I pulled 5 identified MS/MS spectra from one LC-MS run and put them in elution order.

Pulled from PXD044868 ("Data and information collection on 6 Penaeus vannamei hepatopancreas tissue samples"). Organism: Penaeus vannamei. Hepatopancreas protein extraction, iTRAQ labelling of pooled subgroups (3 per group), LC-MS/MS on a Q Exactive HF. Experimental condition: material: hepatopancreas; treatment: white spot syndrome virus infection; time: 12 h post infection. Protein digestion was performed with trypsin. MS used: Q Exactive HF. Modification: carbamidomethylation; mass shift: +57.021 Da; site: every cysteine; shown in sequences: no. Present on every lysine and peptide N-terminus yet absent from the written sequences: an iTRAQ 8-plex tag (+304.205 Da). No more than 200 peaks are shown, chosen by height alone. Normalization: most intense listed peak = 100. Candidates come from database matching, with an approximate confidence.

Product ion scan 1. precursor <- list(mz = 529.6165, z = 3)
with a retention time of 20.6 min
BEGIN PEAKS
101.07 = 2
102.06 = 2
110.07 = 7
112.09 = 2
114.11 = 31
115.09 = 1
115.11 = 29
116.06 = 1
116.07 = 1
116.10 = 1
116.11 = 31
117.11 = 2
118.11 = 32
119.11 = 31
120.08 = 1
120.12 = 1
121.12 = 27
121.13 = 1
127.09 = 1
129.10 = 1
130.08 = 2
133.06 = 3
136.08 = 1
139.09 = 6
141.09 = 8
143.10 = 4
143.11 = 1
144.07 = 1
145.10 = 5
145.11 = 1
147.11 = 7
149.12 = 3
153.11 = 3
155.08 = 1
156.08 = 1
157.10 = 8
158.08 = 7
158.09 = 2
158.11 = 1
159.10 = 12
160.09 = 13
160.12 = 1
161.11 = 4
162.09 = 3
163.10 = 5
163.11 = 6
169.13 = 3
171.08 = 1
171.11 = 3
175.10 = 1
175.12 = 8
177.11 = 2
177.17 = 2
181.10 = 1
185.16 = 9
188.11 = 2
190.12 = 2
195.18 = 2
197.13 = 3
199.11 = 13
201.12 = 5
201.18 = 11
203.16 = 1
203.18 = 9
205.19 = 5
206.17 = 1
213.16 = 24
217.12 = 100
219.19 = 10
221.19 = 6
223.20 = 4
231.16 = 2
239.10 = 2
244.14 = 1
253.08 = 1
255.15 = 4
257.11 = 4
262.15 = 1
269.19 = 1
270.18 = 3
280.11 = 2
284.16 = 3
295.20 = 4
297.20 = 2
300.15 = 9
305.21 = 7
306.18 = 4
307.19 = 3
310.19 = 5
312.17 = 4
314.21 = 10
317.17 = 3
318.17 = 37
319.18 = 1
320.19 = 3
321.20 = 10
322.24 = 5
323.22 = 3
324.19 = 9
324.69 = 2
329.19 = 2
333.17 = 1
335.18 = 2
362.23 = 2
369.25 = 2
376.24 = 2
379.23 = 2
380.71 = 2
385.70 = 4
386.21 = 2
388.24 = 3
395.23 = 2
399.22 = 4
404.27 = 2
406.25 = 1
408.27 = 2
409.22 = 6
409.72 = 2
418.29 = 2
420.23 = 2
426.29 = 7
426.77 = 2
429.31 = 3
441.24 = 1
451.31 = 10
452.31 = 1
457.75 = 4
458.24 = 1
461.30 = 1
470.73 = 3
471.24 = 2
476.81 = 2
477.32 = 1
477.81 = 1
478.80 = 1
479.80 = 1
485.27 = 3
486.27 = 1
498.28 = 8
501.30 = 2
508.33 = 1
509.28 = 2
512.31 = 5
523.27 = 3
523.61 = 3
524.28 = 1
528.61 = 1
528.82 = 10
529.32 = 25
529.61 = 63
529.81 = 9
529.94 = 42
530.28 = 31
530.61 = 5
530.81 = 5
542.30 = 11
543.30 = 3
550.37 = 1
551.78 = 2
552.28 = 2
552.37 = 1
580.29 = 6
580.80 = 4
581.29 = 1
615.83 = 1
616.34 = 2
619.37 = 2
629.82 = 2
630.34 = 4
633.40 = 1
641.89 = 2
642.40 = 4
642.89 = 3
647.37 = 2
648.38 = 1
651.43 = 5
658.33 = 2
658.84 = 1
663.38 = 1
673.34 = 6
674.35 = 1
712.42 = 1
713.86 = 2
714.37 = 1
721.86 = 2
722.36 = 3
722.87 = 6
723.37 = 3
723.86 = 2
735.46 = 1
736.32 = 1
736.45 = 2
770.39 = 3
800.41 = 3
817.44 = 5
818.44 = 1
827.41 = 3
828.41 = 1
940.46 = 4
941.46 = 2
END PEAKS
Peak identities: y1 at 175.12, y3 at 329.19, y5 at 485.27, y6 at 542.30, y7 at 673.34, y8 at 770.39, y8^2+ at 385.70, y9 at 827.41, y10 at 940.46, y10^2+ at 470.73, b1^2+ at 231.16, b3 at 647.37, b3^2+ at 324.19, b4^2+ at 380.71, b5 at 817.44, b5^2+ at 409.22, b6^2+ at 457.75, b7^2+ at 523.27, b8^2+ at 551.78, b9^2+ at 580.29, b10^2+ at 629.82, b11^2+ at 658.33, y1-NH3 at 158.09, y2-NH3 at 255.15, y3-NH3 at 312.17, b2-NH3 at 501.30, b3-NH3 at 630.34, b5-NH3 at 800.41, a3 at 619.37, precursor-H2O^3+ at 523.61, precursor^3+ at 529.61, imm. E at 102.06, imm. R-NH3 at 112.09, tag ion at 305.21, reporter ion at 114.11, reporter ion at 115.11, reporter ion at 116.11, reporter ion at 117.11, reporter ion at 118.11, reporter ion at 119.11, reporter ion at 120.12, reporter ion at 121.12, b3^2+ iso1 at 324.69, y8^2+ iso1 at 386.21, b5^2+ iso1 at 409.72, y10^2+ iso1 at 471.24, precursor^3+ iso1 at 529.94, precursor^3+ iso2 at 530.28, y6 iso1 at 543.30, b8^2+ iso1 at 552.28, b9^2+ iso1 at 580.80, y7 iso1 at 674.35, b5 iso1 at 818.44, y9 iso1 at 828.41
Leading candidate: RGEP[Oxidation]GPMGGVGPR
How sure: 0.99
Mods: oxidation on P4
Monoisotopic mass: 1585.8302 Da
Neutral mass: 1585.828 Da

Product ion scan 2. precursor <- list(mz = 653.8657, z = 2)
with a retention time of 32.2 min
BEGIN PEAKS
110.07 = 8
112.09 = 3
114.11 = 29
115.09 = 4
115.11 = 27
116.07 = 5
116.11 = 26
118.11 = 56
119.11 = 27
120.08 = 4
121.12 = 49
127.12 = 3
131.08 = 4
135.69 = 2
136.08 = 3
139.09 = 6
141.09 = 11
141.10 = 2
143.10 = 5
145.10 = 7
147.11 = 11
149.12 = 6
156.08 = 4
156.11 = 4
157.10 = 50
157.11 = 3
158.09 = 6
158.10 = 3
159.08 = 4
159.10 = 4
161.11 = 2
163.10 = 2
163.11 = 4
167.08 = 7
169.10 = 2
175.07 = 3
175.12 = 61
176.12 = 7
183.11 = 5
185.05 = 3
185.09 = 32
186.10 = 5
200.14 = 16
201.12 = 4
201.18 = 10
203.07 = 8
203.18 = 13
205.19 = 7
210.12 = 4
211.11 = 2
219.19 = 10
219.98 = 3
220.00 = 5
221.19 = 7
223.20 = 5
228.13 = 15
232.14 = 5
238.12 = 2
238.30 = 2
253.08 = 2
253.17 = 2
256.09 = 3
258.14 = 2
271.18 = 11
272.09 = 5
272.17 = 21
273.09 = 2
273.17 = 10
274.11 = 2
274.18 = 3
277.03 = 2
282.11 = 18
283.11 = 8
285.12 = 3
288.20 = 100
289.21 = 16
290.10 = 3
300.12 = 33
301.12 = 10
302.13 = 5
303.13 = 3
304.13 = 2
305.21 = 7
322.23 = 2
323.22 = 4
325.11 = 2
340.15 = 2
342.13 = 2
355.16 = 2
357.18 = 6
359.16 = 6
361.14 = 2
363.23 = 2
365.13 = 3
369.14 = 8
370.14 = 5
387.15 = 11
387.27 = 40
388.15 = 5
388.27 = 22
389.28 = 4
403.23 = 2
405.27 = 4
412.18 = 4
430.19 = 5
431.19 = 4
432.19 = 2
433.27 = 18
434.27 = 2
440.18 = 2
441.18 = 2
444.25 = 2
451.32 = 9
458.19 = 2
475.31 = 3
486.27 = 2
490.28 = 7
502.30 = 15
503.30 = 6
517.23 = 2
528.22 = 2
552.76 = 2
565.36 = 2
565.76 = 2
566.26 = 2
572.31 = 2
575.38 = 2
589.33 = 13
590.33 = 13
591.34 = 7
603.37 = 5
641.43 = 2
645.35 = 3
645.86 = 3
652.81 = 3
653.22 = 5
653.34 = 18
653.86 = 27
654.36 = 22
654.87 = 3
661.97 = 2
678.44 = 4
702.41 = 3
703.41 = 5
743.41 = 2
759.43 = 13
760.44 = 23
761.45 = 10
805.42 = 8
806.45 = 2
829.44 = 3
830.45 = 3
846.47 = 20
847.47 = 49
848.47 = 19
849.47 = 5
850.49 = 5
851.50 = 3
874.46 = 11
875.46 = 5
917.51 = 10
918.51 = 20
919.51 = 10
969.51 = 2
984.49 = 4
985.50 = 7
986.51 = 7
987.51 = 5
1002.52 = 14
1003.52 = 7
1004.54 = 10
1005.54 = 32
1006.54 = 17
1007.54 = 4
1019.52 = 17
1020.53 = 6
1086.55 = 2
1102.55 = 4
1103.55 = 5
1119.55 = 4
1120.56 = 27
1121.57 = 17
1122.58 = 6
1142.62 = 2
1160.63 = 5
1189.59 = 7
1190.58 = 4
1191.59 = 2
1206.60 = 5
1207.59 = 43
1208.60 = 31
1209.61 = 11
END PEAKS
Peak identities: y1 at 175.12, y2 at 288.20, y3 at 403.23, y4 at 502.30, y8 at 874.46, b1 at 433.27, b2 at 490.28, b3 at 603.37, b5 at 805.42, b7 at 1019.52, y1-NH3 at 158.09, y2-NH3 at 271.18, b7-NH3 at 1002.52, a1 at 405.27, a3 at 575.38, precursor-NH3^2+ at 645.35, precursor^2+ at 653.86, internal GLS at 258.14, internal SDV at 302.13, imm. R-NH3 at 112.09, tag ion at 305.21, reporter ion at 114.11, reporter ion at 115.11, reporter ion at 116.11, reporter ion at 118.11, reporter ion at 119.11, reporter ion at 121.12, y1 iso1 at 176.12, y2 iso1 at 289.21, b1 iso1 at 434.27, y4 iso1 at 503.30, precursor-NH3^2+ iso1 at 645.86, precursor^2+ iso1 at 654.36, precursor^2+ iso2 at 654.87, y8 iso1 at 875.46, b7-NH3 iso1 at 1003.52, b7 iso1 at 1020.53
Leading candidate: QGLSDVDLR
How sure: 0.95
Mods: only the fixed ones
Monoisotopic mass: 1305.7195 Da
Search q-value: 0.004
Neutral mass: 1305.717 Da

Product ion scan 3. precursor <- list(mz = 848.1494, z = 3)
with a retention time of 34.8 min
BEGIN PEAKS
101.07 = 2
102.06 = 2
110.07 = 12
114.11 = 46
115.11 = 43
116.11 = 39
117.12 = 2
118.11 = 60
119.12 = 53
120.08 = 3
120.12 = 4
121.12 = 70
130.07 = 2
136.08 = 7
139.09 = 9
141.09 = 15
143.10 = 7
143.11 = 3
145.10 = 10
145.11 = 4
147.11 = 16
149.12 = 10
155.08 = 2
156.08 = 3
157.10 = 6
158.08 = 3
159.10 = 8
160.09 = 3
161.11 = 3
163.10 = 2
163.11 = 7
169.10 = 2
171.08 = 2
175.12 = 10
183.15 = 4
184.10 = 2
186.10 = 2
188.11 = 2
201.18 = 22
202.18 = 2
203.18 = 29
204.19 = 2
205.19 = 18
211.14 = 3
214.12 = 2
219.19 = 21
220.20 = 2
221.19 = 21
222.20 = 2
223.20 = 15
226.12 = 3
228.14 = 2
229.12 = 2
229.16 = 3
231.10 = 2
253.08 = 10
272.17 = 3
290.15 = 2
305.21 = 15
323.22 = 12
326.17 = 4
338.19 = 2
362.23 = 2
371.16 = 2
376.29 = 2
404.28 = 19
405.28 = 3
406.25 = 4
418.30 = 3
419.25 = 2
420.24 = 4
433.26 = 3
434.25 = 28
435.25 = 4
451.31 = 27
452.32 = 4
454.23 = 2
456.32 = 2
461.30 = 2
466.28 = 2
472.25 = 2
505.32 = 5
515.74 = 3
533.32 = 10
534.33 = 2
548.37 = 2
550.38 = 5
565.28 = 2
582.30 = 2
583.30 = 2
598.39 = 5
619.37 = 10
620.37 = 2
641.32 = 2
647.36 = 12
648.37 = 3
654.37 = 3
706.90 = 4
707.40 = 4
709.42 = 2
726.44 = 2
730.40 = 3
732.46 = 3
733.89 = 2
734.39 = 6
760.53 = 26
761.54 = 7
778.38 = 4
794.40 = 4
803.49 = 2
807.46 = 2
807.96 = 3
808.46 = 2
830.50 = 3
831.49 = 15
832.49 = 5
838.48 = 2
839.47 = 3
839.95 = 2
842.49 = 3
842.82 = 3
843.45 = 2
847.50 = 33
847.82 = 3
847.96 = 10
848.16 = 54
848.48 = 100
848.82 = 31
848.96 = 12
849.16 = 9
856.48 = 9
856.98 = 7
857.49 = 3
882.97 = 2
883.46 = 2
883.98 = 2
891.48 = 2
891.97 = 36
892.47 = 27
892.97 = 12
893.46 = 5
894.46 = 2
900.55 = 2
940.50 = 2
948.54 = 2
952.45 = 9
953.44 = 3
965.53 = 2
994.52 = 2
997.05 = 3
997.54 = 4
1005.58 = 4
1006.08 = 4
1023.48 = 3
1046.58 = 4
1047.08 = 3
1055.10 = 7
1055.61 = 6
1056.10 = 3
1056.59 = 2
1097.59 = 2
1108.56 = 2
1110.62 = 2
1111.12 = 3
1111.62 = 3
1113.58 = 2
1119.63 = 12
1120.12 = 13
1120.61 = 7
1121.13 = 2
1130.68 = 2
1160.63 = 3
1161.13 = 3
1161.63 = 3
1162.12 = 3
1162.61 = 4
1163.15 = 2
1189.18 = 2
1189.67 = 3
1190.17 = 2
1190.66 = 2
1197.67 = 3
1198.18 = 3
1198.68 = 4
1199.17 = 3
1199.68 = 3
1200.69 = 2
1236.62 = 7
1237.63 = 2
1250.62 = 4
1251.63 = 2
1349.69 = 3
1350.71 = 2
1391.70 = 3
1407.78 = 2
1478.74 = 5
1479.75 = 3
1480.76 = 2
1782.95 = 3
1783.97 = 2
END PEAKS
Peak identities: y1 at 451.31, y2 at 550.38, y4 at 760.53, y8 at 1130.68, y13^2+ at 807.96, y14^2+ at 856.48, y16^2+ at 948.54, y17^2+ at 1005.58, y18^2+ at 1055.10, b1 at 434.25, b2 at 533.32, b3 at 647.36, b5 at 831.49, b8 at 1056.59, b11^2+ at 706.90, b15 at 1782.95, b15^2+ at 891.97, b16^2+ at 940.50, b17^2+ at 997.05, b18^2+ at 1046.58, b9-NH3 at 1110.62, b15-H2O^2+ at 882.97, b15-NH3^2+ at 883.46, a2 at 505.32, a3 at 619.37, a5 at 803.49, precursor-NH3^3+ at 842.49, precursor^3+ at 848.16, internal PAG at 226.12, internal DPI at 326.17, internal PSAD at 371.16, internal PAGAER at 582.30, imm. E at 102.06, reporter ion at 114.11, reporter ion at 115.11, reporter ion at 116.11, reporter ion at 117.12, reporter ion at 118.11, reporter ion at 119.12, reporter ion at 120.12, reporter ion at 121.12, b1 iso1 at 435.25, b2 iso1 at 534.33, a3 iso1 at 620.37, b3 iso1 at 648.37, b11^2+ iso1 at 707.40, y4 iso1 at 761.54, b5 iso1 at 832.49, precursor-NH3^3+ iso1 at 842.82, y14^2+ iso1 at 856.98, y14^2+ iso2 at 857.49, b15^2+ iso1 at 892.47, b15^2+ iso2 at 892.97, y17^2+ iso1 at 1006.08, b18^2+ iso1 at 1047.08, y18^2+ iso1 at 1055.61, y18^2+ iso2 at 1056.10
Leading candidate: EVNLAPAGAERPSADPIVK
How sure: 0.99
Mods: only the fixed ones
Monoisotopic mass: 2541.4376 Da
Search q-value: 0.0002
Neutral mass: 2541.426 Da

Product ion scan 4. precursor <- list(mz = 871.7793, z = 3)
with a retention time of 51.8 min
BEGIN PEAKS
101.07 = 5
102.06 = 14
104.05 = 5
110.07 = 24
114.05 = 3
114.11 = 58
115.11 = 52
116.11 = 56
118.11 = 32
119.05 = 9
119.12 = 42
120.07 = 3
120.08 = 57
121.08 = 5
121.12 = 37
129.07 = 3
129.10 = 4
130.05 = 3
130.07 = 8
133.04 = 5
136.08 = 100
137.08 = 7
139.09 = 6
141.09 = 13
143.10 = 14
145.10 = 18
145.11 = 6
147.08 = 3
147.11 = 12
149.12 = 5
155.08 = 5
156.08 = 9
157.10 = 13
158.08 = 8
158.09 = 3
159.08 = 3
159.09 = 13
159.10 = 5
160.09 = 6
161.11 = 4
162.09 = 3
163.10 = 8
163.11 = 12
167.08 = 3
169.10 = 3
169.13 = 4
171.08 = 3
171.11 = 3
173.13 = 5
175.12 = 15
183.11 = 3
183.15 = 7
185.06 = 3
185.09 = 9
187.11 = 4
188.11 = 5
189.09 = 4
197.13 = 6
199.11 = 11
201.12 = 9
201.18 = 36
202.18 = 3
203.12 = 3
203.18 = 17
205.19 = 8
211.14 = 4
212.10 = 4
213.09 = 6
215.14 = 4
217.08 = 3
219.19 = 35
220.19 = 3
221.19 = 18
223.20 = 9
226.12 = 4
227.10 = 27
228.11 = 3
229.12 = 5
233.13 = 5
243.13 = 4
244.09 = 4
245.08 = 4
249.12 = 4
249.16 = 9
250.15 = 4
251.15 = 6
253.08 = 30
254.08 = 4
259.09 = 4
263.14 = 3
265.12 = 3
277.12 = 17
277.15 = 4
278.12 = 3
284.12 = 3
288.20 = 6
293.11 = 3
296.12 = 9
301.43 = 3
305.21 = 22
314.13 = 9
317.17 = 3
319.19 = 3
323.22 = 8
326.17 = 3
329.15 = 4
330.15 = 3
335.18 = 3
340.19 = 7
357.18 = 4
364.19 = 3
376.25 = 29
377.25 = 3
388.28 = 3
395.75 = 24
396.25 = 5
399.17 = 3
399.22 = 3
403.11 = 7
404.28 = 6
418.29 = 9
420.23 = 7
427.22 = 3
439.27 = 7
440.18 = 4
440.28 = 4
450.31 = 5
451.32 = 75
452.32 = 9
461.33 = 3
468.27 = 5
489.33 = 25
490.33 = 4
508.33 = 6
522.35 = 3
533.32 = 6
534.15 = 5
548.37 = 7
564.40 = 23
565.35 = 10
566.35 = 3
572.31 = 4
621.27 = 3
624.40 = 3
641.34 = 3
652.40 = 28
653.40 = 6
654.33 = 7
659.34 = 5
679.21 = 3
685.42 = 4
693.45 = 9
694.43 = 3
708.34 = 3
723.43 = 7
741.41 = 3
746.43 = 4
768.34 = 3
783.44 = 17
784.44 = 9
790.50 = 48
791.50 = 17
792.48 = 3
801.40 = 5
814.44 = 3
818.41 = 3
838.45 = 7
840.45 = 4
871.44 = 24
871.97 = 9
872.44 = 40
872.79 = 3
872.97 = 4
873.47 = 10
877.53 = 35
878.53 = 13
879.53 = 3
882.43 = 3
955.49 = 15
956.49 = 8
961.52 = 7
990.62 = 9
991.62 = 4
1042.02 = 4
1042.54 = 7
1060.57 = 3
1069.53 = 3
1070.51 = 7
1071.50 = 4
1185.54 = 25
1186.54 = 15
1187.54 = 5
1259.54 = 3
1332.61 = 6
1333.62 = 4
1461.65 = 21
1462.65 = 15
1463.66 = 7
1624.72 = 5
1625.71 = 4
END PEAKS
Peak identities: y1 at 451.32, y2 at 564.40, y3 at 693.45, y4 at 790.50, y4^2+ at 395.75, y5 at 877.53, y5^2+ at 439.27, y6 at 990.62, b1 at 376.25, b2 at 489.33, b3 at 652.40, b4 at 783.44, b5 at 840.45, b6 at 955.49, b7 at 1069.53, a2 at 461.33, a3 at 624.40, internal SPE-H2O at 296.12, internal SPE at 314.13, internal PEI at 340.19, internal YIS at 364.19, internal ISPE at 427.22, internal FEY at 440.18, imm. E at 102.06, imm. M at 104.05, imm. Y at 136.08, reporter ion at 114.11, reporter ion at 115.11, reporter ion at 116.11, reporter ion at 118.11, reporter ion at 119.12, reporter ion at 121.12, imm. Y iso1 at 137.08, b1 iso1 at 377.25, b2 iso1 at 490.33, b3 iso1 at 653.40, b4 iso1 at 784.44, y4 iso1 at 791.50, y5 iso1 at 878.53, y5 iso2 at 879.53, b6 iso1 at 956.49, y6 iso1 at 991.62
Leading candidate: ALYMGDNDFEYISPEIK
How sure: 0.99
Mods: only the fixed ones
Monoisotopic mass: 2612.3294 Da
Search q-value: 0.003
Neutral mass: 2612.316 Da

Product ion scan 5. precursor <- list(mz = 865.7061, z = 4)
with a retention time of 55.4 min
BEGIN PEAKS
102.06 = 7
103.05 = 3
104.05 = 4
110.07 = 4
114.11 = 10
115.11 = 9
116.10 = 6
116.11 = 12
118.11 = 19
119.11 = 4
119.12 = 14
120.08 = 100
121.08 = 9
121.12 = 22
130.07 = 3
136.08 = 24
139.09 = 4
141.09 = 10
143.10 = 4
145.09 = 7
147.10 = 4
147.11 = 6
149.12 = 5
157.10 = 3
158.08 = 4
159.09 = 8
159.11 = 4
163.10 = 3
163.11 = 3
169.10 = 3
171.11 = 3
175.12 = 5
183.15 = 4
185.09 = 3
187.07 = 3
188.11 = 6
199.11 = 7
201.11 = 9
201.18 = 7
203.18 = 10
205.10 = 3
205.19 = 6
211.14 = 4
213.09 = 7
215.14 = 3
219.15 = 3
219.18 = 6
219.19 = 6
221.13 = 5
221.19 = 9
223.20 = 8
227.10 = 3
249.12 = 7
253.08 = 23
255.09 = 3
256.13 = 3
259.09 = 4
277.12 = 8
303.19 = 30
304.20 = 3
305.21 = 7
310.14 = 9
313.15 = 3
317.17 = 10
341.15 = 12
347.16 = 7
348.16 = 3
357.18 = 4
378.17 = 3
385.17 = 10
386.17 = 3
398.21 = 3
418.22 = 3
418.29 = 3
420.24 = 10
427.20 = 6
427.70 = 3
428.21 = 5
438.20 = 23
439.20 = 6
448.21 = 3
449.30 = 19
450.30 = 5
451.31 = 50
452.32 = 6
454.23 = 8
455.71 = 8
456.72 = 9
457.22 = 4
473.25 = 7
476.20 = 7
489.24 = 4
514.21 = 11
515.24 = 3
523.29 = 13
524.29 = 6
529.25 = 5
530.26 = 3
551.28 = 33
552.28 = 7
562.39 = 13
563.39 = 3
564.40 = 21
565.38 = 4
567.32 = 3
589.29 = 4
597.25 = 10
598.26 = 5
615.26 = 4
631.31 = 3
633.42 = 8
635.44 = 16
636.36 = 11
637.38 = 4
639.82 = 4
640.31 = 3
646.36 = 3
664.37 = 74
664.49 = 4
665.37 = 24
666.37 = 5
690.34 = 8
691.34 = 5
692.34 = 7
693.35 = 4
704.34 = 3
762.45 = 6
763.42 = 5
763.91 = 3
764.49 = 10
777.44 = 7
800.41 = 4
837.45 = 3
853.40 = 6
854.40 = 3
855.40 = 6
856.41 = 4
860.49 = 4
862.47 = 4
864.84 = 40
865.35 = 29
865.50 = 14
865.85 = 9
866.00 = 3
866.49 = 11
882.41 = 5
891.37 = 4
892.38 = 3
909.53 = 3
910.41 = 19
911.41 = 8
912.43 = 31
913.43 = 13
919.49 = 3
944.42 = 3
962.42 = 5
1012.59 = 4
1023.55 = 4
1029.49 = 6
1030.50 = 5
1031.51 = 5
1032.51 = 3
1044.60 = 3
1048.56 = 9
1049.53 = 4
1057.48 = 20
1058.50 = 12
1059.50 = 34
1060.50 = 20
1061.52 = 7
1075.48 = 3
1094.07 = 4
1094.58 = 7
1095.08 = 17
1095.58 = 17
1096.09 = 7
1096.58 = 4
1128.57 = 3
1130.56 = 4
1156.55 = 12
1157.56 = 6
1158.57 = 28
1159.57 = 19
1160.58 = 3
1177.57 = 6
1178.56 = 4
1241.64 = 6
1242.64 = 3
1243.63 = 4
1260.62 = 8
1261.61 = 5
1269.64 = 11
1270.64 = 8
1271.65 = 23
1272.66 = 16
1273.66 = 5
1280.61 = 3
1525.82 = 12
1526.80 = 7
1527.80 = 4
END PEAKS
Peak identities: y1 at 451.31, y2 at 564.40, y3 at 635.44, y4 at 764.49, y6 at 1012.59, y9^2+ at 664.37, y11 at 1525.82, y11^2+ at 763.42, y17^2+ at 1095.08, b1 at 420.24, b4 at 692.34, b5 at 855.40, b6 at 912.43, b7 at 1059.50, b8 at 1158.57, b9 at 1271.65, a7 at 1031.51, internal PTG at 256.13, internal PPD at 310.14, internal DQI at 357.18, internal ETF at 378.17, internal PTGE at 385.17, internal PDQI at 454.23, internal PTGEE at 514.21, internal PPDQI at 551.28, internal PTGEET at 615.26, imm. E at 102.06, imm. Y at 136.08, reporter ion at 114.11, reporter ion at 115.11, reporter ion at 116.11, reporter ion at 118.11, reporter ion at 119.11, reporter ion at 119.12, reporter ion at 121.12, internal PTGE iso1 at 386.17, y1 iso1 at 452.32, internal PPDQI iso1 at 552.28, b4 iso1 at 693.35, y11^2+ iso1 at 763.91, b5 iso1 at 856.41, b6 iso1 at 913.43, a7 iso1 at 1032.51, b7 iso1 at 1060.50, y17^2+ iso1 at 1095.58, y17^2+ iso2 at 1096.09, y17^2+ iso3 at 1096.58, b8 iso1 at 1159.57, b8 iso2 at 1160.58, b9 iso1 at 1272.66, b9 iso2 at 1273.66
Leading candidate: DTGNYGFVLPPDQIIPTGEETFEALK
How sure: 0.99
Mods: only the fixed ones
Monoisotopic mass: 3458.8071 Da
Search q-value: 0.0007
Neutral mass: 3458.795 Da